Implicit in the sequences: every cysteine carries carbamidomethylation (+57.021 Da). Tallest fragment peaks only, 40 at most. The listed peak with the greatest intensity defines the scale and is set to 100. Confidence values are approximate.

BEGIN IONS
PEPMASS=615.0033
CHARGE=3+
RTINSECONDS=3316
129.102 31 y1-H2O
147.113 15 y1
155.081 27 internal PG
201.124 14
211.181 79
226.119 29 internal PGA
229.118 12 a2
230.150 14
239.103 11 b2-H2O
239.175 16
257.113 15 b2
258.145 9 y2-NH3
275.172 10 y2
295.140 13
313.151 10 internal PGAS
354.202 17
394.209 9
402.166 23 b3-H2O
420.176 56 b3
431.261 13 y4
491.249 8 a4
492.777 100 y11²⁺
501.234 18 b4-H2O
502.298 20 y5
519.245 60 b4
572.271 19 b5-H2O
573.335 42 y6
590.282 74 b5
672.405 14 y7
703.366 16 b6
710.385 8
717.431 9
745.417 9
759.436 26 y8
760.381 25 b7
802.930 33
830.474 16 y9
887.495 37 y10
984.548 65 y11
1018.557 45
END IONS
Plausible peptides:
1. (+26.02)-ETYVALGVPGASVAAGVQK	90%
Monoisotopic mass: 1841.9887 Da; Intensity explained: 75%; Protein match: C-phycocyanin beta subunit (cpcB, Q54714); Organism: Synechocystis sp.; Observed mass: 1841.988 Da

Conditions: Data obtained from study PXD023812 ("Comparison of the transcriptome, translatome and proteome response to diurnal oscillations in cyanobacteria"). Species: Synechocystis sp. PCC 6803 substr. GT-I. Sample conditions: strain: PCC 6803 substrain GT-I; material: cells; medium: BG-11; setting: turbidostat photobioreactor, artificial day-night light regime, 7% CO2. Digested with trypsin. MS instrument: Q Exactive HF | fragmentation: HCD.